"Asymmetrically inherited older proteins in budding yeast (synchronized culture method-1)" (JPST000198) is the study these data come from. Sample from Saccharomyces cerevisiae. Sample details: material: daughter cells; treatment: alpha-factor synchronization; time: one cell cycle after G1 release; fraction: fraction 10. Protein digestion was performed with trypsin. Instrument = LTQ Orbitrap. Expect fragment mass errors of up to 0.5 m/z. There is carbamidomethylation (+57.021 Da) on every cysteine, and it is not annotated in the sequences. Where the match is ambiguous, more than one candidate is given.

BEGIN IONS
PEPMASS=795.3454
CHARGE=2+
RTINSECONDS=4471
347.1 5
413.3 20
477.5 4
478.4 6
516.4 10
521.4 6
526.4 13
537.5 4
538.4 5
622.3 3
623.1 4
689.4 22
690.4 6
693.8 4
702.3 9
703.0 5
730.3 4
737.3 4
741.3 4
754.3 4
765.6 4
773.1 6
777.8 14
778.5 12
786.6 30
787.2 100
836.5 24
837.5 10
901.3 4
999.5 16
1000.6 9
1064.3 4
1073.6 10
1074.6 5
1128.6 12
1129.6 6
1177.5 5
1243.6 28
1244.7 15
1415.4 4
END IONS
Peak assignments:
347.1	b2+
413.3	y3+
526.4	y4+
622.3	y9++
689.4	y5+
690.4	y5+ isotope
702.3	y10++
737.3	b5-NH3+
754.3	b5+
786.6	precursor-H2O++
787.2	precursor-NH3++
836.5	y6+
837.5	y6+ isotope
901.3	b6+
999.5	y7+
1000.6	y7+ isotope
1128.6	y8+
1129.6	y8+ isotope
1177.5	b8+
1243.6	y9+
1244.7	y9+ isotope
ID: WCDEYFYITHR (very strong)
Modifications: only the fixed ones
Formula: C74H96N18O20S
Monoisotopic mass: 1588.6769 Da
Precursor mass error: -0.4 ppm
Explained intensity: 75%
Bond coverage: 8 of 10
Protein's organism: Saccharomyces cerevisiae
Measured neutral mass: 1588.676 Da